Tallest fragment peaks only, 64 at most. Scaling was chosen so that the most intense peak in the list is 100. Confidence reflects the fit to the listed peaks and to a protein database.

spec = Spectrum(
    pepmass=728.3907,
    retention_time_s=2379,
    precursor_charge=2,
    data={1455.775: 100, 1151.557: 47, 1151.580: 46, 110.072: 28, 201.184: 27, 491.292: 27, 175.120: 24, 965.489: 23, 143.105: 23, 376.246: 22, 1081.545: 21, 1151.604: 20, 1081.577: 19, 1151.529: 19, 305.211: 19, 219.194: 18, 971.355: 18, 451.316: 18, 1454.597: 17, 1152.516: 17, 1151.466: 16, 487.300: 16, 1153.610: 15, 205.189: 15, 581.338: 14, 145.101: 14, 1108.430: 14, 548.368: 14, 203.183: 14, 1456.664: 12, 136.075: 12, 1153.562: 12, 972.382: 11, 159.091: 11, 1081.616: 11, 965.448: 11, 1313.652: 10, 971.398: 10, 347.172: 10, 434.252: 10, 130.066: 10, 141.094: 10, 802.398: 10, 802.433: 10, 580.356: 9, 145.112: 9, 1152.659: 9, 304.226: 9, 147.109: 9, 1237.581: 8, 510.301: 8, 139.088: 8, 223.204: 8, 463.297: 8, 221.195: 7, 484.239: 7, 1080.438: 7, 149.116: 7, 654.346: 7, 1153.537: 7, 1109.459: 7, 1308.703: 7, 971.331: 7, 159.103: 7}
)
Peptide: [iTRAQ8plex]-WYWEVNVR, probable, 90%
Mods: an iTRAQ 8-plex tag on the N-terminus; Molecular formula: C63[13C]7H98N17[15N]O16; Theoretical neutral mass: 1454.7613 Da; Share of listed intensity explained: 26%; Cleavages seen: 4 of 7; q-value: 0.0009; From protein: B30.2/SPRY domain-containing protein (A0ABI7YHH4); Taxon: Felis catus; Neutral mass: 1454.767 Da; Order not fixed by the main ion series: W3-E4, V5-V7
Annotation:
mz,ion
136.08,immonium Y
159.09,immonium W
175.12,y1
305.21,whole tag
463.30,a1
487.30,y4
491.29,b1
654.35,b2
802.43,y6
965.49,y7
1455.78,precursor

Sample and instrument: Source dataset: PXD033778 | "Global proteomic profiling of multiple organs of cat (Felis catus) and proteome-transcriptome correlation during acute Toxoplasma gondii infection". The sample analysed here came from Felis catus. Conditions of this sample: time: 7 days post-infection. Digested with trypsin. Acquisition instrument: TripleTOF 5600.